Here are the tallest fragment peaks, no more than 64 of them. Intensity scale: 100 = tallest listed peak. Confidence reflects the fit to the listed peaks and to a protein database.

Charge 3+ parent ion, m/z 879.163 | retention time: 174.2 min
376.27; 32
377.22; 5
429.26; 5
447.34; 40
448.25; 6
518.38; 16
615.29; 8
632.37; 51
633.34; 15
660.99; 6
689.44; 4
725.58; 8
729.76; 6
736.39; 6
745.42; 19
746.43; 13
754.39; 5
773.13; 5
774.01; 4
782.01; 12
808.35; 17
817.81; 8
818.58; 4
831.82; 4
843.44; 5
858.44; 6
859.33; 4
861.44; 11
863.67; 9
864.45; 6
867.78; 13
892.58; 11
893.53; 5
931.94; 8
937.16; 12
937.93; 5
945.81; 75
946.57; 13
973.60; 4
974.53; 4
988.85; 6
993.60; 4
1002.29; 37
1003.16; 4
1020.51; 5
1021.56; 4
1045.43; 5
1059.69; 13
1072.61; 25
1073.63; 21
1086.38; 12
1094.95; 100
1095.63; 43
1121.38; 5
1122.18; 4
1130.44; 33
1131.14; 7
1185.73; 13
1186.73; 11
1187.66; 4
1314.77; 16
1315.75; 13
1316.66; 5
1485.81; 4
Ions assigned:
376.27  y1
447.34  y2
518.38  y3
633.34  y4
746.43  y5
808.35  b13(2+)
945.81  b15(2+)
1002.29  b16(2+)
1059.69  b17(2+)
1094.95  b18(2+)
1130.44  b19(2+)
429.26  y2-18
615.29  y4-18
754.39  b6-18
1086.38  b18-18(2+) or b18-17(2+)
377.22  y1 M+1
448.25  y2 M+1
Top candidate: SITWQRLGK(tmt)GNSGQFLDAAK(tmt) [90%]
Molecular formula: C112[13C]8H193N31[15N]2O33; Theoretical neutral mass: 2634.4648 Da; Intensity explained: 49%; Backbone bonds with an ion: 6 of 19; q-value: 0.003; Species: Homo sapiens; Order taken from the database: S1-G13, Q14-F15

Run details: Sample species: Homo sapiens. Chemoproteomic target identification for a tau-aggregate clearing compound: SH-SY5Y cells were treated with photoaffinity/alkyne probe compounds with or without excess competitor compound, and probe-labelled proteins were enriched and quantified by TMT multiplexing. The study aims to find the protein targets (e.g. ER thioredoxin-domain proteins) that mediate tau aggregate clearance. Experimental condition: strain: SH-SY5Y; material: cell lysate; extract: streptavidin enrichment of probe-labelled proteins. Cleavage enzyme: trypsin. Instrument = Orbitrap Fusion Lumos; fragmentation = CID. The fragment scans are low resolution (about ±0.5 m/z).